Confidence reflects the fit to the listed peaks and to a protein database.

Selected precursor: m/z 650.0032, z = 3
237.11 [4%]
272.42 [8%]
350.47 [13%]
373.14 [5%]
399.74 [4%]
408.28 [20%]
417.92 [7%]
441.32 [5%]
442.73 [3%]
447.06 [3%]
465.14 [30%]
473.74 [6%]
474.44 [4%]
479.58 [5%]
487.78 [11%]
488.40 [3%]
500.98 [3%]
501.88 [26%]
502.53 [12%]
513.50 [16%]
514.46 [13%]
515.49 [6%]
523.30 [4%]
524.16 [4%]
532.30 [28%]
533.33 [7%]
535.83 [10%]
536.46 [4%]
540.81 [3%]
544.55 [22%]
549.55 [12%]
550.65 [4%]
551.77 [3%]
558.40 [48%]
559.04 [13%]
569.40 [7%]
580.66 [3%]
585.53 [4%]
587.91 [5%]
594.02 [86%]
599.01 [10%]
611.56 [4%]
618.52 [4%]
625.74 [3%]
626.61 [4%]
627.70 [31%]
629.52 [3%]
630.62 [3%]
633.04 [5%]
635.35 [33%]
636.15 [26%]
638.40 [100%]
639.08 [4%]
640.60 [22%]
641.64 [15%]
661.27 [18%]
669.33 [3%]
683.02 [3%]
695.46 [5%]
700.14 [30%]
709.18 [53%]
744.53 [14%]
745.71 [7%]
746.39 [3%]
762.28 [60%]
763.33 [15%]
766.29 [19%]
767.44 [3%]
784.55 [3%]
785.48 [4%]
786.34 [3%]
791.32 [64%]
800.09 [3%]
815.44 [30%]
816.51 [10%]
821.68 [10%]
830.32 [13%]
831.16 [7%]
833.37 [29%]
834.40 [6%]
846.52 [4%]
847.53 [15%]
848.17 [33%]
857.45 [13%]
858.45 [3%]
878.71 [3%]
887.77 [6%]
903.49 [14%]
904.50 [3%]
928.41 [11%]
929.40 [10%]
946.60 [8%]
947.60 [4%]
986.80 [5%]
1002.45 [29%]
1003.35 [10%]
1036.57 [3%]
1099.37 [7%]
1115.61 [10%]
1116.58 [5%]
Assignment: VHLPVDQGGVLATENQ[Deamidated]NR (60%); VHLPVDQGGVLATEN[Deamidated]QNR (20%); VHLPVDQGGVLATENQN[Deamidated]R (15%)
Organism: Serendipita vermifera
Peak annotations for the first candidate: b2 at 237.11 | b10(2+) at 501.88 | y9(2+) at 523.30 | y4 at 532.30 | y4 M+1 at 533.33 | b11(2+) at 558.40 | b12(2+) at 594.02 | b13-H2O(2+) or y12-H2O(2+) at 635.35 | y5 at 661.27 | b14(2+) at 709.18 | y6 at 762.28 | y6 M+1 at 763.33 | b15(2+) at 766.29 | b16(2+) at 830.32 | y7 at 833.37 | y7 M+1 at 834.40 | b8 at 846.52 | y16-H2O(2+) at 847.53 | b9 at 903.49 | b9 M+1 at 904.50 | y8-H2O at 928.41 | b10 at 1002.45 | b10 M+1 at 1003.35 | b11 at 1115.61 | b11 M+1 at 1116.58

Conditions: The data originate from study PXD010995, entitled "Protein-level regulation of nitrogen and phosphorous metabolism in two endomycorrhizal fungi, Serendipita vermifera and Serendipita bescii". Sample organism: Serendipita vermifera MAFF 305830. Conditions of this sample: method: 2D LC-MS/MS, LTQ Orbitrap. Enzyme: trypsin. Fragment masses are of low resolution, good to about 0.5 m/z.